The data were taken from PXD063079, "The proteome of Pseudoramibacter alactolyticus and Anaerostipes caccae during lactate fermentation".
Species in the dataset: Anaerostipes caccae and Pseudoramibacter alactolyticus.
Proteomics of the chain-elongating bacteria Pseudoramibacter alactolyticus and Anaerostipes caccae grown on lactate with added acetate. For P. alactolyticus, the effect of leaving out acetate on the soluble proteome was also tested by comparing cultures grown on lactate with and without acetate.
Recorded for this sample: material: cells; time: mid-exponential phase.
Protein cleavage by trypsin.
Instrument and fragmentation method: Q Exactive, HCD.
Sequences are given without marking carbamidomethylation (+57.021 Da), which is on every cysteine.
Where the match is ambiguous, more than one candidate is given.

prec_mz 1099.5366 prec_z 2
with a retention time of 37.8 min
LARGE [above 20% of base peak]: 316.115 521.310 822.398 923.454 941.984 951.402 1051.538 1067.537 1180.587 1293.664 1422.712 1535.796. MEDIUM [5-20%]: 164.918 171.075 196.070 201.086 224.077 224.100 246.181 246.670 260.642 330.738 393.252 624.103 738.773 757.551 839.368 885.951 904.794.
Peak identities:
246.181,y2
393.252,y3
521.310,y5
822.398,y8
923.454,y9
1051.538,y10
1180.587,y11
1293.664,y12
1422.712,y13
1535.796,y14
941.984,y17²⁺
201.086,b2
316.115,b3
839.368,b15²⁺
1067.537,p-CH4SO²⁺
First choice: AEDLSM(ox)LELEKTGEDGAFVK
Confidence: 0.99
Share of listed intensity explained: 74%; Backbone bonds with an ion: 12 of 19; Precursor neutral mass: 2197.059 Da; Order not shown by the fragments: A1-E2, L4-M6, G13-D15, G16-A17, V19-K20